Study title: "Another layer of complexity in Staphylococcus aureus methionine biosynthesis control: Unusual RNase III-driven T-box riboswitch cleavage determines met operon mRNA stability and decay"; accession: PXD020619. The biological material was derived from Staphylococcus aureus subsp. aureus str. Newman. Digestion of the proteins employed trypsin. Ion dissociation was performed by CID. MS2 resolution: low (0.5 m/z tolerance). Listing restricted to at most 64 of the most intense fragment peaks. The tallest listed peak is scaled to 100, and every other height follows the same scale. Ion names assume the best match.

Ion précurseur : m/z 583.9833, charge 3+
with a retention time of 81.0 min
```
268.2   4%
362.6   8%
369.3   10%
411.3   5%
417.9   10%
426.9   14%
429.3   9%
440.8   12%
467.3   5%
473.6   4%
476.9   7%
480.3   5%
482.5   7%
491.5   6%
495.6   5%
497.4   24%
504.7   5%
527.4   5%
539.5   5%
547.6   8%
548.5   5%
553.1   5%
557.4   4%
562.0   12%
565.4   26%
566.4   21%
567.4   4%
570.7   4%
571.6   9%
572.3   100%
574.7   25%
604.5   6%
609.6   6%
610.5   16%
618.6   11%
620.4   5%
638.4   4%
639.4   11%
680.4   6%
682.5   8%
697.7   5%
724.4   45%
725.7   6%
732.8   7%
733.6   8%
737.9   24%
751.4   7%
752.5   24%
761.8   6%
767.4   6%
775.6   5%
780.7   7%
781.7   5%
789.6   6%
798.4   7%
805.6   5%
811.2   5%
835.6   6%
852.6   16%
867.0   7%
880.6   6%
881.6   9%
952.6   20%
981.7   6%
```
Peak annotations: y2 (268.2), y3 (369.3), y7-18^2 (417.9), y7^2 (426.9), b7-18^2 (440.8), y4-17 (480.3), y8^2 (491.5), y4 (497.4), b4 (527.4), b9-18^2 (562.0), y5 (610.5), b10-18^2 (618.6), b5-17 (639.4), y6 (724.4), y12^2 (737.9), b6-18 (751.4), b6-17 (752.5), y7 (852.6), y8 (981.7)
Sequence: QFDK[Label:13C(6)15N(2)]EIEQNIQTLK[Label:13C(6)15N(2)]
Certainty: very strong
Modified residues: a heavy SILAC label on K4 and a heavy SILAC label on K14
Elemental formula: C64[13C]12H124N16[15N]4O26
Calculated monoisotopic mass: 1748.9280 Da
Matched intensity: 38%
Bonds covered: 9 of 13
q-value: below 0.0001
From protein: Aspartate transaminase (NWMN_1871, A0A0H3K9C1)
Location: 326-339